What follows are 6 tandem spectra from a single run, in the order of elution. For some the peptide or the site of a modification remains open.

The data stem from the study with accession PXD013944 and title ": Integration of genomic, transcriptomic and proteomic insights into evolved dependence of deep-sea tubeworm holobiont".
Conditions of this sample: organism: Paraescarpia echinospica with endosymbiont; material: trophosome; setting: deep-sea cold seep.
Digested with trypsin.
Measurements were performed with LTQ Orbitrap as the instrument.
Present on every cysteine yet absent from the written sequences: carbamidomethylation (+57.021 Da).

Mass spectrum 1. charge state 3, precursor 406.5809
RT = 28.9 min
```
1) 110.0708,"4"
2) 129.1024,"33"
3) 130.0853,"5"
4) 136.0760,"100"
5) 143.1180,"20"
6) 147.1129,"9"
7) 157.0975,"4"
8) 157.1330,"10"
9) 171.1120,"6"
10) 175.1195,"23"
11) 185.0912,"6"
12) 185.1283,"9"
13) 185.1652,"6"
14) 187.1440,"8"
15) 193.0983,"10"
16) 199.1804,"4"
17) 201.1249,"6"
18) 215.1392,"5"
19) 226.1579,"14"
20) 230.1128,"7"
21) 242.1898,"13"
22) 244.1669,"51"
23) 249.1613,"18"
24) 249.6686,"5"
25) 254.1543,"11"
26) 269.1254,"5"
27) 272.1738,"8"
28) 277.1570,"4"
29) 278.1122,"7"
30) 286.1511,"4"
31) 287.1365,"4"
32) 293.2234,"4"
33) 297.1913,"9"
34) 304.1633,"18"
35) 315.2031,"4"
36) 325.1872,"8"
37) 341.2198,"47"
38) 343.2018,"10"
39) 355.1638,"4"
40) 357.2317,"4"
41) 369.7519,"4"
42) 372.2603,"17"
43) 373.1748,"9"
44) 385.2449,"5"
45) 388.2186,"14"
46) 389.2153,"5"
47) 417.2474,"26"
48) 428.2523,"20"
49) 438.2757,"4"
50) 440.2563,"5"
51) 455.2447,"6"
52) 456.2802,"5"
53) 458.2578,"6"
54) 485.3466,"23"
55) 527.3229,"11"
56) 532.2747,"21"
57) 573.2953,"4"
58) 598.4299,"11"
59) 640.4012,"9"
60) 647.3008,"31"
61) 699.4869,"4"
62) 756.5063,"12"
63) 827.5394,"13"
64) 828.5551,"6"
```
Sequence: GGYIAGTIIKPK
Match probability: 99%
Molecular formula: C57H96N14O15 | Mass error: +2.4 ppm | Bond coverage: 9 of 11 | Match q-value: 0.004
Annotated peaks: 136.08 is imm(Y), 244.17 is y2, 129.10 is y1-H2O, 485.35 is y4, 372.26 is y3, 226.16 is y2-H2O, 827.54 is y8, 756.51 is y7, 598.43 is y5, 343.20 is IAGT internal, 147.11 is y1, 278.11 is b3, 230.11 is AGT internal, 385.24 is GTII internal, 130.09 is y1-NH3, 369.75 is y7-H2O^2+, 699.49 is y6

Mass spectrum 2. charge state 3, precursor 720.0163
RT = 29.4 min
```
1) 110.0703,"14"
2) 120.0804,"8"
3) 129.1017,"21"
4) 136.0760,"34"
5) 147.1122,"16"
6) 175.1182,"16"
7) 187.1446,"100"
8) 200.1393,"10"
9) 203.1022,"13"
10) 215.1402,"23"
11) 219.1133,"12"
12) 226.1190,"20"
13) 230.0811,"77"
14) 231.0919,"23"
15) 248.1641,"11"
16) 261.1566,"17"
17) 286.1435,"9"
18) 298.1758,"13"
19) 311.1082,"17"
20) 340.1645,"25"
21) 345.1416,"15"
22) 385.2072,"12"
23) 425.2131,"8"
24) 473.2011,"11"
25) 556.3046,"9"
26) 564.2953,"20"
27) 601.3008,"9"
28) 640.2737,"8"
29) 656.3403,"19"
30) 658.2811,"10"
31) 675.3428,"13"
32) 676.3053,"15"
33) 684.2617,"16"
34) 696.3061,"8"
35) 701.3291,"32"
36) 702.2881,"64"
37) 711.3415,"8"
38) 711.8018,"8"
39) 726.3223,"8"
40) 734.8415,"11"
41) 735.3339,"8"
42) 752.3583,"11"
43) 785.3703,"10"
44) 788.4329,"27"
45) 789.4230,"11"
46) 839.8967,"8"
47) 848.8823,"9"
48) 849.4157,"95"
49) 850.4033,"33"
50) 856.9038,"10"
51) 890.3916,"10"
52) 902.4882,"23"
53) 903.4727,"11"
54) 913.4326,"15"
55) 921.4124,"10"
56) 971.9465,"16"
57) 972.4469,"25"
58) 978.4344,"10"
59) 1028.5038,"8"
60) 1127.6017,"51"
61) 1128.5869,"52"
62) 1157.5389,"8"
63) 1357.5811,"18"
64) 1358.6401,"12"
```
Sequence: TLTENLQAEEDKCNHLNK isolated at M+1
Match probability: 90%
Molecular formula: C88H145N27O34S | Bond coverage: 8 of 17 | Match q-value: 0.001
Annotated peaks: 187.14 is a2, 972.45 is y16^2+ isotope, 215.14 is b2, 129.10 is y1-H2O, 261.16 is y2, 147.11 is y1, 971.95 is y16^2+, 345.14 is TEN internal, 110.07 is imm(H), 298.18 is b3-H2O, 734.84 is y12-NH3^2+, 785.37 is y6, 921.41 is y15^2+, 856.90 is y14^2+, 1157.54 is y9, 1028.50 is y8

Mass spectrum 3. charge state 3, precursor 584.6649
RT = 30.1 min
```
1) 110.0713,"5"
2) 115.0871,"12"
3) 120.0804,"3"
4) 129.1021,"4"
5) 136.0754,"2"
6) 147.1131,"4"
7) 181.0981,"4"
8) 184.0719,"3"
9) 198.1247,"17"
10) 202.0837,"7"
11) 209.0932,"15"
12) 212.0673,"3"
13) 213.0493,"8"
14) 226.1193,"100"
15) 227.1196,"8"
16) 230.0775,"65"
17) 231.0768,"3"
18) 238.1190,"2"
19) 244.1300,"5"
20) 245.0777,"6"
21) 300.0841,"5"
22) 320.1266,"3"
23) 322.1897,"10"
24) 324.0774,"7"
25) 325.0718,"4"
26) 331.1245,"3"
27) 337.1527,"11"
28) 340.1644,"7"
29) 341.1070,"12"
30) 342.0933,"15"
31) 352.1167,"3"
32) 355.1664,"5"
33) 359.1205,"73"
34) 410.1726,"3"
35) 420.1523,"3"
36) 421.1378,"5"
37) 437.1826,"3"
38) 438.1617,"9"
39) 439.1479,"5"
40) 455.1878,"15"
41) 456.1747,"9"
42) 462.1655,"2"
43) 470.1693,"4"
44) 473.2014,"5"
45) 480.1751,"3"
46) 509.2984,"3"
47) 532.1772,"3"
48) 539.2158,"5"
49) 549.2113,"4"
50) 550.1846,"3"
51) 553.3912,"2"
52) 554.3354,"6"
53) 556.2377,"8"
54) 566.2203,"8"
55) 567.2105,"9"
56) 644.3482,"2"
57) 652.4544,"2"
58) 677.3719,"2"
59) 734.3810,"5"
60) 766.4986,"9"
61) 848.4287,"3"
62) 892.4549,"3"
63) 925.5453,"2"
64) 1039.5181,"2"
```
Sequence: RLVLAVNHNGPATNFK isolated at M+1
Match probability: 75%
Annotated peaks: 766.50 is b7, 734.38 is y7, 110.07 is imm(H), 129.10 is y1-H2O, 147.11 is y1, 848.43 is y8, 120.08 is imm(F), 509.30 is b9^2+, 677.37 is y6, 553.39 is b5, 652.45 is b6

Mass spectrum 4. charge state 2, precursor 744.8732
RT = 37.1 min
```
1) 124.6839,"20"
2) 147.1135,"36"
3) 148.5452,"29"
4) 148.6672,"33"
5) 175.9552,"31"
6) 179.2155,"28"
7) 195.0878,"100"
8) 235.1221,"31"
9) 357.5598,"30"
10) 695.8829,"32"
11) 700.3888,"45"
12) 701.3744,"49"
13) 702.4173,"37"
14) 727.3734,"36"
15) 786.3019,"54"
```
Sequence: GHLDTM(+15.99)DPMLITK isolated at M+1
Match probability: 50%
Annotated peaks: 195.09 is b2, 786.30 is b7, 702.42 is y6, 147.11 is y1

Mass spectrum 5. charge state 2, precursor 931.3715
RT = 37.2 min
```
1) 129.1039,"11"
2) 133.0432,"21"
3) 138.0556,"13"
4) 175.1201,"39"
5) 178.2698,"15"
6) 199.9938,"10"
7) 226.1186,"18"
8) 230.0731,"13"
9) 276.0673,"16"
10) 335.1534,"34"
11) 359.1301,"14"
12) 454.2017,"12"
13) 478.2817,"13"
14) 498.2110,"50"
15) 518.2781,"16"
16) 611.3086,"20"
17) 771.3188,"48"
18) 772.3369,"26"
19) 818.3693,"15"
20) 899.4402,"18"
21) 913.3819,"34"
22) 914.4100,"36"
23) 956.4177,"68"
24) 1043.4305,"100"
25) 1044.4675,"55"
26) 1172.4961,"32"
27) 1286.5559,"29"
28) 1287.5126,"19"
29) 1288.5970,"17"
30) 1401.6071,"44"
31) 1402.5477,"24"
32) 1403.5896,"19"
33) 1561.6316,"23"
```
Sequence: ADICDN(+0.98)ESGQCLYCR
Match probability: 55%
Competing matches: ADICDNESGQCLYCR isolated at M+1 (confidence 35%)
A deamidated peptide is hard to tell from a heavier isotope of the unmodified one.
Annotated peaks under the best match: 1043.43 is y8, 956.42 is y7, 498.21 is y3, 771.32 is y5, 175.12 is y1, 335.15 is y2, 1172.50 is y9, 1402.55 is y11, 133.04 is imm(C(cam)), 611.31 is y4, 1287.51 is y10, 276.07 is CD internal

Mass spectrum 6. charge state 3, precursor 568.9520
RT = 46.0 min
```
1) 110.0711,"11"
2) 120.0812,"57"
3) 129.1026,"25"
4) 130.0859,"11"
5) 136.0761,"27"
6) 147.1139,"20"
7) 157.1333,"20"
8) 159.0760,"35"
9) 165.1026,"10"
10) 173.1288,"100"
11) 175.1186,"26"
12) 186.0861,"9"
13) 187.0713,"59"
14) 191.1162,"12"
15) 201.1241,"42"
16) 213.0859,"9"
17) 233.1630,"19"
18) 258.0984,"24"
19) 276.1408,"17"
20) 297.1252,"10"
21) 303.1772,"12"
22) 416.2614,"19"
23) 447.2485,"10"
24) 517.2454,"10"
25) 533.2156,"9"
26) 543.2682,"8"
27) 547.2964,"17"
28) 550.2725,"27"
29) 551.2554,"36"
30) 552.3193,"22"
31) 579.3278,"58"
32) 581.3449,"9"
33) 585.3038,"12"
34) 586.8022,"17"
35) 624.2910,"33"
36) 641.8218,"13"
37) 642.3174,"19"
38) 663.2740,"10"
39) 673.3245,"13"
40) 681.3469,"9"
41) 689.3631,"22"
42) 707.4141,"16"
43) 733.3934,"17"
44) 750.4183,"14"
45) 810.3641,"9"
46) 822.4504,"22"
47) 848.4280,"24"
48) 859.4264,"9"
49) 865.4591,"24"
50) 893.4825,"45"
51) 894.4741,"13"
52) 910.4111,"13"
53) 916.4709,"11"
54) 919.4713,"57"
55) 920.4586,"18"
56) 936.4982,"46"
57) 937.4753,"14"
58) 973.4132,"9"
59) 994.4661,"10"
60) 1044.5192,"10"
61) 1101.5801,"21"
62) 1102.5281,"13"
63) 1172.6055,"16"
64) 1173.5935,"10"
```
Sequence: DAAFQAGGANIHYLEK
Match probability: 75%
Annotated peaks: 187.07 is b2, 120.08 is imm(F), 159.08 is a2, 136.08 is imm(Y), 129.10 is y1-H2O, 689.36 is y5, 1101.58 is y10, 147.11 is y1, 642.32 is y12-NH3^2+, 586.80 is y11^2+, 1172.61 is y11, 641.82 is y12-H2O^2+, 110.07 is imm(H), 130.09 is y1-NH3, 916.47 is y7, 186.09 is AGG internal